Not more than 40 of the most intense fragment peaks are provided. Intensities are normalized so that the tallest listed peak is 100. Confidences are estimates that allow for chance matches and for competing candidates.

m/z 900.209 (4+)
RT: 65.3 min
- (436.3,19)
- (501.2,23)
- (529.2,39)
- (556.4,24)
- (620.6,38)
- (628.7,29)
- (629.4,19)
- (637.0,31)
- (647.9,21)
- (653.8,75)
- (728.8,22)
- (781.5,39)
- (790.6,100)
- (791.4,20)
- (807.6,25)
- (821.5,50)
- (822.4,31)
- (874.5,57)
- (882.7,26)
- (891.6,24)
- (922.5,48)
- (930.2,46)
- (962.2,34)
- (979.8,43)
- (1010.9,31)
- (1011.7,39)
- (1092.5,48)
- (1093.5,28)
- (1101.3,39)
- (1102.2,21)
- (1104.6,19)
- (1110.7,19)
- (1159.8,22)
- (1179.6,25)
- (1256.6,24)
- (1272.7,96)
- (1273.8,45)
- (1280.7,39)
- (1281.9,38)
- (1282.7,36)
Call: RTEVKPSTVISGNSSSNNVSSSVTSGLTGWAAFAAK
Reliability: very likely
Modifications: none; Share of listed intensity explained: 43%; Backbone bonds with an ion: 11 of 35; From protein: Integrator complex subunit 12 (Ints12, Q9D168); Residues: 263-298; Observed mass: 3596.807 Da; Order not shown by the fragments: R1-I10, S11-G12, N13-S14, S15-N18, S20-V23, G26-L27, G29-A32, F33-K36
Assignments:
ion	m/z
y4	436.3
b10++	556.4
b18+++	620.6
b12++	628.7
b19+++	653.8
b14++	728.8
y8	821.5
y8 isotope	822.4
y9	922.5
b18++	930.2
b19++	979.8
y11	1092.5
y11 isotope	1093.5
b23++	1159.8
y12	1179.6
y13	1280.7
y13 isotope	1281.9

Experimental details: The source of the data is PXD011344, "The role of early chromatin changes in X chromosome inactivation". Organism of origin: Mus musculus. Sample conditions: strain: TX1072 female embryonic stem cell line or derived clone; material: embryonic stem cell nuclear extract; extract: anti-FLAG immunoprecipitation, on-bead digest. Proteolysis was carried out with trypsin. For these measurements the instrument was Orbitrap Fusion and fragmentation was done by HCD. Fragments were measured at unit resolution, so match them within 0.5 m/z.